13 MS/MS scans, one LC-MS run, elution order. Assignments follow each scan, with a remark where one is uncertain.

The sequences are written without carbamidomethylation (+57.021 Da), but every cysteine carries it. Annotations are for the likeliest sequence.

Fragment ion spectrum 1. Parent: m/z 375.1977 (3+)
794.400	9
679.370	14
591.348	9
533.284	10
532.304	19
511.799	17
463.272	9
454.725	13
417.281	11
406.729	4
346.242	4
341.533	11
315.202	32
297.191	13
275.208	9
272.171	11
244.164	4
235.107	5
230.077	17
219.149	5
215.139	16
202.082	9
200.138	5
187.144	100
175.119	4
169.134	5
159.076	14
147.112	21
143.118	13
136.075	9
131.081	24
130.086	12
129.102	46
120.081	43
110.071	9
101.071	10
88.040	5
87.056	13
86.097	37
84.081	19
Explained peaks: no assignments
Match: unidentified
Observed mass: 1122.571 Da

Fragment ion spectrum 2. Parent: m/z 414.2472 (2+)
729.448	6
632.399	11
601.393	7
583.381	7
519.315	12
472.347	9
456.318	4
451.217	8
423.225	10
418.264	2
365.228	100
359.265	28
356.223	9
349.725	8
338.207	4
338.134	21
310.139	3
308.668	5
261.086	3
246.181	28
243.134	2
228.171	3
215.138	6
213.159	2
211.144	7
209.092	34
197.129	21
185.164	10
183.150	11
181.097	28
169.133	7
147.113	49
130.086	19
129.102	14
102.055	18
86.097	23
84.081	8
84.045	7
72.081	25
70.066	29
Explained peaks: 70.066 is immonium P, 72.081 is immonium V, 84.045 is immonium E-H2O, 84.081 is immonium K-NH3, 86.097 is immonium L/I, 102.055 is a1, 129.102 is y1-H2O, 130.086 is y1-NH3, 147.113 is y1, 185.164 is internal LV-CO, 209.092 is b2-H2O, 213.159 is internal LV, 215.138 is internal EI-CO, 228.171 is y2-H2O, 243.134 is internal EI, 246.181 is y2, 338.134 is b3-H2O, 349.725 is y6++, 359.265 is y3, 451.217 is b4-H2O, 472.347 is y4, 583.381 is y5-H2O, 601.393 is y5
Match: EPEILVK [98%]
Calculated monoisotopic mass: 826.4800 Da; Cleavages seen: 6 of 6; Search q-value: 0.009; From protein: Pyruvate kinase (PSYICH_LOCUS8214, A0A9P0GF63); Observed mass: 826.480 Da; Residues whose order the peaks leave open: none

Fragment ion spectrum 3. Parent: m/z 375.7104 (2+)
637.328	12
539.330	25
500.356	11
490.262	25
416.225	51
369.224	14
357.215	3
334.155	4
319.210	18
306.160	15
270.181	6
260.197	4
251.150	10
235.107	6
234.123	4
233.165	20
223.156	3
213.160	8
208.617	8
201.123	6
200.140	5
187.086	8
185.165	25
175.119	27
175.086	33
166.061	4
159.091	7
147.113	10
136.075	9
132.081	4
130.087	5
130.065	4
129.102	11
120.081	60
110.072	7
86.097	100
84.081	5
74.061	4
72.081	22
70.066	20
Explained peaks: no assignments
Match: no peptide assigned
Observed mass: 749.406 Da

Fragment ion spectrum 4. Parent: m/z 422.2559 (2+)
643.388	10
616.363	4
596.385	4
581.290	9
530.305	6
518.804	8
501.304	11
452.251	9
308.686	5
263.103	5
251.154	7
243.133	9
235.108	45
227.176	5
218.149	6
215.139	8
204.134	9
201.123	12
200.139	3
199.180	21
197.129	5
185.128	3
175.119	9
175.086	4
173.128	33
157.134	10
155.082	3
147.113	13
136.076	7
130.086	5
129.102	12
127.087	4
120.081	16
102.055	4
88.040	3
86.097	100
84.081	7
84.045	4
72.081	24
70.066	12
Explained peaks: no assignments
Match: no peptide assigned
Observed mass: 842.497 Da

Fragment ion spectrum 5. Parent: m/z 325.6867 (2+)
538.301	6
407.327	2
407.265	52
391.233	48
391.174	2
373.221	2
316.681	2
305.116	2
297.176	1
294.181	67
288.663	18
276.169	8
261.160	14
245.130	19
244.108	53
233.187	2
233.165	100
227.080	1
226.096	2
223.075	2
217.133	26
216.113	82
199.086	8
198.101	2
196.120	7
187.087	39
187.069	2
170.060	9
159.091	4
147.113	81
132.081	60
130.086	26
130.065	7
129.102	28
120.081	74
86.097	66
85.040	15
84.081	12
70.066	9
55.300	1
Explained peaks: no assignments
Match: unidentified
Observed mass: 649.359 Da

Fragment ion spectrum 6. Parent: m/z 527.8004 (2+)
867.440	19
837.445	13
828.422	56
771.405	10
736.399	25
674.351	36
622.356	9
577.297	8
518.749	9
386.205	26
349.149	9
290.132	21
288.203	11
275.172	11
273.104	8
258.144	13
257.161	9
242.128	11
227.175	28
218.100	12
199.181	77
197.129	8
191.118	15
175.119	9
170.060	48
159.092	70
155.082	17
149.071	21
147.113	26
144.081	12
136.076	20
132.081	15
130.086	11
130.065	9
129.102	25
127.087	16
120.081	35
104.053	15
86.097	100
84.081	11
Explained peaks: 84.081 is immonium K-NH3, 86.097 is immonium L/I, 120.081 is immonium F, 127.087 is internal GP-CO, 129.102 is y1-H2O, 130.086 is y1-NH3, 147.113 is y1, 155.082 is internal GP, 199.181 is a2, 227.175 is b2, 258.144 is y2-H2O, 386.205 is y7++, 577.297 is y5, 674.351 is y6, 771.405 is y7, 828.422 is y8
Match: LLGPPPFGEK [95%]
Calculated monoisotopic mass: 1053.5859 Da; Cleavages seen: 5 of 9; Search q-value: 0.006; From protein: AAA+ ATPase domain-containing protein (PSYICH_LOCUS11890, A0A9P0GJ20); Observed mass: 1053.586 Da; Residues whose order the peaks leave open: P6-E9

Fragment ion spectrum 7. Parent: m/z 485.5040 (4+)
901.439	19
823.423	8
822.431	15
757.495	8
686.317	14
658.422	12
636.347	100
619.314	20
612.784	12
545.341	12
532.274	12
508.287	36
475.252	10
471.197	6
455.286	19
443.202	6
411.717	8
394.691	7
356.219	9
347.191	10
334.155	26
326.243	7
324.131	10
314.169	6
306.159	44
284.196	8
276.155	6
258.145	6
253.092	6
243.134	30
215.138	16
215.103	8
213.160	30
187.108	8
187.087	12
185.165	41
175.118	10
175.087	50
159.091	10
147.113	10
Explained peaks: 147.113 is y1, 185.165 is a2, 213.160 is b2, 258.145 is y2-H2O, 276.155 is y2, 324.131 is internal ADH, 326.243 is b3, 347.191 is y3, 356.219 is internal IEI, 455.286 is b4, 471.197 is internal FADH, 475.252 is y5, 532.274 is y6, 612.784 is y13++, 686.317 is y14++, 823.423 is b17-H2O++, 901.439 is y10
Match: LVIEIFADHPGQSGGAAEK [99%]
Calculated monoisotopic mass: 1937.9847 Da; Cleavages seen: 11 of 18; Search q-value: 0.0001; From protein: Myosin heavy chain, muscle (PSYICH_LOCUS1747, A0A9P0CBR1); Observed mass: 1937.987 Da; Residues whose order the peaks leave open: L1-V2, A7-H9, P10-S13, G15-A16
Apparently also in the isolation window: DVVIISAVR (2+), giving 175.118 is y1, 215.103 is b2, 314.169 is b3, 545.341 is y5, 658.422 is y6, 757.495 is y7

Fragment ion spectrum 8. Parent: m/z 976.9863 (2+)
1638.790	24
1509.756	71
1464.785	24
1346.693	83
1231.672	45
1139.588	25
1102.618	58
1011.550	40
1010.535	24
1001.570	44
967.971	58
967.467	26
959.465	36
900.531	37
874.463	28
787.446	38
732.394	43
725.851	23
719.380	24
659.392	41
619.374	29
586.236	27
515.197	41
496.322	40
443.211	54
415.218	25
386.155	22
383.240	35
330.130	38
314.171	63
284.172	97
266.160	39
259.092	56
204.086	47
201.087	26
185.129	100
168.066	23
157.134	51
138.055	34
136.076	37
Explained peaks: no assignments
Match: none found
Observed mass: 1951.958 Da

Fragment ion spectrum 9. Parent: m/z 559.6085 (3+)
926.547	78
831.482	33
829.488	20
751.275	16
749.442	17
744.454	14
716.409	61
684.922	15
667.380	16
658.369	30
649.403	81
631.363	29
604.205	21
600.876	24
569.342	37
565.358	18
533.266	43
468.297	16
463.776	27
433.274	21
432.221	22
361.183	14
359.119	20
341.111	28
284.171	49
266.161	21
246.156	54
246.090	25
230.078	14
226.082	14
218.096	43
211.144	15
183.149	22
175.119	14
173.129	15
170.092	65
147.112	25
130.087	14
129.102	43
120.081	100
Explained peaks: 120.081 is immonium F, 129.102 is y1-H2O, 130.087 is y1-NH3, 147.112 is y1, 183.149 is internal PL-CO, 211.144 is internal PL, 218.096 is a2, 230.078 is internal ND, 246.090 is b2, 266.161 is y2-H2O, 284.171 is y2, 341.111 is internal END-H2O, 359.119 is internal END, 463.776 is y8++, 468.297 is y4, 569.342 is y5, 604.205 is b5, 716.409 is y6, 751.275 is b6, 829.488 is y7, 926.547 is y8
Match: NMENDFPLFTAIHK [99%]
Calculated monoisotopic mass: 1675.8028 Da; Cleavages seen: 9 of 13; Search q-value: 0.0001; From protein: Glycerol-3-phosphate dehydrogenase [NAD(+)] (PSYICH_LOCUS12069, A0A9P0GG49); Observed mass: 1675.804 Da; Residues whose order the peaks leave open: N1-M2, E3-D5, A11-I12

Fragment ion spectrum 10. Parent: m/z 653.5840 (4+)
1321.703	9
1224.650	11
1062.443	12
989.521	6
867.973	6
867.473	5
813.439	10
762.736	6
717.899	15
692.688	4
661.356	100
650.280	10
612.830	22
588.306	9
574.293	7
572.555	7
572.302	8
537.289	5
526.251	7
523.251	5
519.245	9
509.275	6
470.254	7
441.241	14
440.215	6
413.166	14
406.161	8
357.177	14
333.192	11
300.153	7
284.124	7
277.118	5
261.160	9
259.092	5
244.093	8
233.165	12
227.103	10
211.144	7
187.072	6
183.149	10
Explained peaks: no assignments
Match: none found
Observed mass: 2610.307 Da

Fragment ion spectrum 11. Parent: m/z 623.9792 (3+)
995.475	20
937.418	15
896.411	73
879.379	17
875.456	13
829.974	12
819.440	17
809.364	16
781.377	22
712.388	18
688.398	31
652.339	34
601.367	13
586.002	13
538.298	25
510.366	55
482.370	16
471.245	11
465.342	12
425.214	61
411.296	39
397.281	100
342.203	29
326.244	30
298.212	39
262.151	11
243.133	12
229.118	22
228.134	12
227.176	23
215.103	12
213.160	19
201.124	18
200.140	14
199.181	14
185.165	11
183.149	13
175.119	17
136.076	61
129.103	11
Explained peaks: 136.076 is immonium Y, 175.119 is y1, 199.181 is internal LL-CO, 200.140 is internal NI-CO, 201.124 is a2, 215.103 is internal VD, 227.176 is internal LL, 228.134 is internal NI, 229.118 is b2, 243.133 is internal LE, 262.151 is y2, 342.203 is b3, 425.214 is y3, 471.245 is internal DLLE, 538.298 is y4, 652.339 is y5, 712.388 is b6, 781.377 is y6, 875.456 is b7, 879.379 is y7-NH3, 896.411 is y7, 995.475 is y8
Match: LDLLEQYVDENIYSR [99%]
Calculated monoisotopic mass: 1868.9156 Da; Cleavages seen: 11 of 14; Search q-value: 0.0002; From protein: 26S proteasome non-ATPase regulatory subunit 2 (PSYICH_LOCUS4281, A0A9P0CR93); Observed mass: 1868.916 Da; Residues whose order the peaks leave open: L1-D2, L4-Q6

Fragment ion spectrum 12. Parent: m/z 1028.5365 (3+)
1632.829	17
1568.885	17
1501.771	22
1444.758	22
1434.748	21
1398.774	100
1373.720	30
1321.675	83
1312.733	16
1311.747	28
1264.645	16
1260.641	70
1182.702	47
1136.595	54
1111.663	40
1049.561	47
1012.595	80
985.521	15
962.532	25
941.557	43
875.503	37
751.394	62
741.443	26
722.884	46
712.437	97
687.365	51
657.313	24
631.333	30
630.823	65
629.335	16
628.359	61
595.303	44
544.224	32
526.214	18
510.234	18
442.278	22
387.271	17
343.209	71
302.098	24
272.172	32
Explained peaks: 387.271 is y3, 595.303 is b12-NH3++, 630.823 is b13-NH3++, 687.365 is b14-NH3++, 712.437 is y6, 722.884 is b15-NH3++, 751.394 is b16-NH3++, 875.503 is y7, 962.532 is y8, 985.521 is b10-NH3, 1049.561 is y9, 1136.595 is y10, 1260.641 is b13-NH3, 1264.645 is y11, 1321.675 is y12, 1373.720 is b14-NH3, 1434.748 is y13, 1444.758 is b15-NH3, 1501.771 is b16-NH3, 1632.829 is b17-NH3
Match: QTPHPLASLGFGAIAGMLGQSSSYPLDIVR [90%]
Calculated monoisotopic mass: 3082.5910 Da; Cleavages seen: 9 of 29; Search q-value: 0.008; From protein: Mitochondrial coenzyme A transporter SLC25A42 (PSYICH_LOCUS8827, A0A9P0CZF1); Observed mass: 3082.588 Da; Residues whose order the peaks leave open: Q1-M17, P25-D27, I28-R30
Apparently also in the isolation window: ELDEGISEAVASLIWVAPR (2+), giving 272.172 is y2, 343.209 is y3, 442.278 is y4, 544.224 is b5, 628.359 is y5, 657.313 is b6, 741.443 is y6, 941.557 is y8, 1012.595 is y9, 1111.663 is y10, 1182.702 is y11, 1311.747 is y12, 1398.774 is y13, 1568.885 is y15

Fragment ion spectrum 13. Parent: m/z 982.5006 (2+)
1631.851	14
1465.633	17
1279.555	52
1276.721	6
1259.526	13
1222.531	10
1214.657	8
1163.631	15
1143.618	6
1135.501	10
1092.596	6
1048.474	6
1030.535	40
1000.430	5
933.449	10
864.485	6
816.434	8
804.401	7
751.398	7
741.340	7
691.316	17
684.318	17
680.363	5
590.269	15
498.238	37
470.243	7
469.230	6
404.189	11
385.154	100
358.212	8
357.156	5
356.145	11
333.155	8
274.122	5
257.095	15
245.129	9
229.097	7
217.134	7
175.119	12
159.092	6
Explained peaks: 333.155 is b3, 680.363 is y6, 751.398 is y7, 816.434 is y15++, 864.485 is y8, 1092.596 is y10, 1163.631 is y11, 1276.721 is y12, 1631.851 is y15
Match: FGQPEEIAEVIAFLASDK [90%]
Calculated monoisotopic mass: 1962.9939 Da; Cleavages seen: 7 of 17; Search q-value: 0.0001; From protein: (3R)-3-hydroxyacyl-CoA dehydrogenase (PSYICH_LOCUS10831, A0A9P0D606); Observed mass: 1962.987 Da; Residues whose order the peaks leave open: F1-Q3, P4-E6, E9-V10, F13-K18

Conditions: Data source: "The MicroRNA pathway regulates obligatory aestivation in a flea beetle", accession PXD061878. The origin of the sample is Psylliodes chrysocephalus. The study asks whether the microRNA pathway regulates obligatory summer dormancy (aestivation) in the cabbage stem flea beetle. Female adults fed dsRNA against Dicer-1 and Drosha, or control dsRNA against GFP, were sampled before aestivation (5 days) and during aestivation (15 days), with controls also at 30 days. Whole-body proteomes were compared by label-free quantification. Whole bodies of four females pooled, urea/thiourea extraction, chloroform/methanol precipitation, trypsin digestion in RapiGest, C18 StageTip cleanup; nano-LC reversed phase on Q Exactive HF, data-dependent top-10 HCD, label-free quantification in MaxQuant. Conditions of this sample: material: whole body, adult females (pool of 4). The proteins were cleaved with trypsin. Precursors were fragmented using HCD.